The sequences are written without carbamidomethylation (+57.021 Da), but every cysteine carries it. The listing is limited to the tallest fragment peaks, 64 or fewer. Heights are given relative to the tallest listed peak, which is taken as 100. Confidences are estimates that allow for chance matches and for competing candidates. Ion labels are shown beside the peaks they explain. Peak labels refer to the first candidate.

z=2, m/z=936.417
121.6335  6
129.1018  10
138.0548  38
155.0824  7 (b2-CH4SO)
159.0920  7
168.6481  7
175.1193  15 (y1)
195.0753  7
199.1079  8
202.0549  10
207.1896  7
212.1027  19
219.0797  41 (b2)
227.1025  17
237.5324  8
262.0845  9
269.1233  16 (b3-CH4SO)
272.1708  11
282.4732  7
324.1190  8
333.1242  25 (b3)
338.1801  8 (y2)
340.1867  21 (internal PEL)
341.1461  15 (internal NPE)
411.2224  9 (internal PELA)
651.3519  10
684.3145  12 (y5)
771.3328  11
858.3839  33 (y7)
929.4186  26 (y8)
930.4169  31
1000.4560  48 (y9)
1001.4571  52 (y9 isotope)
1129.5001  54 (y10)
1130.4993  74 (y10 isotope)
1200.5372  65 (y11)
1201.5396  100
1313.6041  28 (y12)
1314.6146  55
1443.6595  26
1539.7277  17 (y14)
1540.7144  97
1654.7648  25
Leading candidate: AM(ox)NPELAEAASSCSVYR
Confidence: 99%
Formula: C76H122N22O29S2; Calculated mass: 1870.8189 Da; Share of listed intensity explained: 51%; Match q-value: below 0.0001; Neutral mass: 1870.819 Da; Order not shown by the fragments: A1-M2, P4-E5, C13-V15

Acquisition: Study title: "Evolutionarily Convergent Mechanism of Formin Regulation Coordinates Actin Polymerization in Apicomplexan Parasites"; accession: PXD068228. This one is from Toxoplasma gondii ME49. Sample conditions: strain: ME49; extract: in-gel tryptic digest. Digestion: trypsin. These spectra were measured on Orbitrap Eclipse.